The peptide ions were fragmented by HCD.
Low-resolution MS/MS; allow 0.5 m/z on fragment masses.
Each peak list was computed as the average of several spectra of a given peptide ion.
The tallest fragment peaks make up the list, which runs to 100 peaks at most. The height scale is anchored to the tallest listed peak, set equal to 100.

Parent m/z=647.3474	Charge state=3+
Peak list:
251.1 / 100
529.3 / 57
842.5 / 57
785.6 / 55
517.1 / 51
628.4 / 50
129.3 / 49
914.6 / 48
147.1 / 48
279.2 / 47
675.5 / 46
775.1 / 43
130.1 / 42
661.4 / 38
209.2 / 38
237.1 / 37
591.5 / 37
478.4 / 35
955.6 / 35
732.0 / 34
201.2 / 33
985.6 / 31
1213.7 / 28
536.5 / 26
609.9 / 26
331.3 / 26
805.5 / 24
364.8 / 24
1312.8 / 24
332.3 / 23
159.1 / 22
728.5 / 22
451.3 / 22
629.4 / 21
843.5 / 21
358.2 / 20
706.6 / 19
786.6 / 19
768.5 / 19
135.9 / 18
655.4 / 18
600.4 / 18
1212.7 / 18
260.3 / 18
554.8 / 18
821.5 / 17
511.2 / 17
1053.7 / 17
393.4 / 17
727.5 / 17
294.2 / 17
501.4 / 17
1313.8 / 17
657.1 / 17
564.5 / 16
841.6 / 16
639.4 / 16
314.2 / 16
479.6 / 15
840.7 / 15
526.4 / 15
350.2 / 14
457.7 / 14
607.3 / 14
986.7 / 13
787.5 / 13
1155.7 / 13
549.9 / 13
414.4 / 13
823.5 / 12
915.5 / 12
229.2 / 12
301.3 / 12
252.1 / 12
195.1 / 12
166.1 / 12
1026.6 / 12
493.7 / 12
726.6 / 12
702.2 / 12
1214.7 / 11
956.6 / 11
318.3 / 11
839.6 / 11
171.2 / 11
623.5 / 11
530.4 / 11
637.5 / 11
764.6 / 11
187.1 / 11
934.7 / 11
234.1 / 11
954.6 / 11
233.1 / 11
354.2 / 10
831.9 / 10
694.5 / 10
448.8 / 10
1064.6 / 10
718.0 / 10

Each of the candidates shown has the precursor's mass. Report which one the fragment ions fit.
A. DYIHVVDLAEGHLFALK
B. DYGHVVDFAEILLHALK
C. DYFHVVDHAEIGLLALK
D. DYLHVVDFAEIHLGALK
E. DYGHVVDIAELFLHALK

The answer is A.

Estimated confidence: almost certain
Fragment matches:
147.1: y1
260.3: y2
331.3: y3
478.4: y4
591.5: y5
728.5: y6
785.6: y7
393.4: y7²⁺
914.6: y8
985.6: y9
493.7: y9²⁺
549.9: y10²⁺
1213.7: y11
1312.8: y12
657.1: y12²⁺
706.6: y13²⁺
775.1: y14²⁺
517.1: y14³⁺
279.2: b2
529.3: b4
628.4: b5
727.5: b6
842.5: b7
955.6: b8
1026.6: b9
1155.7: b10
1212.7: b11
675.5: b12²⁺
732.0: b13²⁺
805.5: b14²⁺
768.5: y7-NH3
251.1: a2
530.4: b4 iso1
629.4: b5 iso1
786.6: y7 iso1
843.5: b7 iso1
915.5: y8 iso1
956.6: b8 iso1
986.7: y9 iso1
1214.7: y11 iso1
1313.8: y12 iso1